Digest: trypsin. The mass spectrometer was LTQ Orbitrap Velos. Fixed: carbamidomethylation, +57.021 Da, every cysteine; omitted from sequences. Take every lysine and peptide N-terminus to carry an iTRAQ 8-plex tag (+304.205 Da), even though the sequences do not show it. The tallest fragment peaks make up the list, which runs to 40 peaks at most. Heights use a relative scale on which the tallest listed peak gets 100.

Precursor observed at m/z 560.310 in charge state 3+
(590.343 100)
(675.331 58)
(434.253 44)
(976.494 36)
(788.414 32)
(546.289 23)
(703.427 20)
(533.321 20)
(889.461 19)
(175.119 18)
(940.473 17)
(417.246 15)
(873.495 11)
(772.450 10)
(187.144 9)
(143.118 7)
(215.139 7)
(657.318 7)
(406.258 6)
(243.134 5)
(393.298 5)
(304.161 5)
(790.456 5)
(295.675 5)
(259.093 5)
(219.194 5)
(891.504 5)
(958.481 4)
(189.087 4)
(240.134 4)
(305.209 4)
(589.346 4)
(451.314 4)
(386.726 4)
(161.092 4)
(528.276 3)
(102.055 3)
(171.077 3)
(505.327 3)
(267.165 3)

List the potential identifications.
EVGISTLEELER 99%

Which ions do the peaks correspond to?
immonium E at 102.055, int(ST-28) at 161.092, int(ST-18) at 171.077, y1 at 175.119, int(TL-28) at 187.144, int(ST) at 189.087, int(TL) at 215.139, int(LE) at 243.134, int(EE) at 259.093, y2 at 304.161, a1 at 406.258, y3 at 417.246, b1 at 434.253, a2 at 505.327, y4-18 at 528.276, b2 at 533.321, y4 at 546.289, b3 at 590.343, y5-18 at 657.318, y5 at 675.331, b4 at 703.427, b5-18 at 772.450, y6 at 788.414, b5 at 790.456, b6-18 at 873.495, y7 at 889.461, b6 at 891.504, y8-18 at 958.481, y8 at 976.494

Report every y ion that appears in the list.
y1, y2, y3, y4, y5, y6, y7 and y8.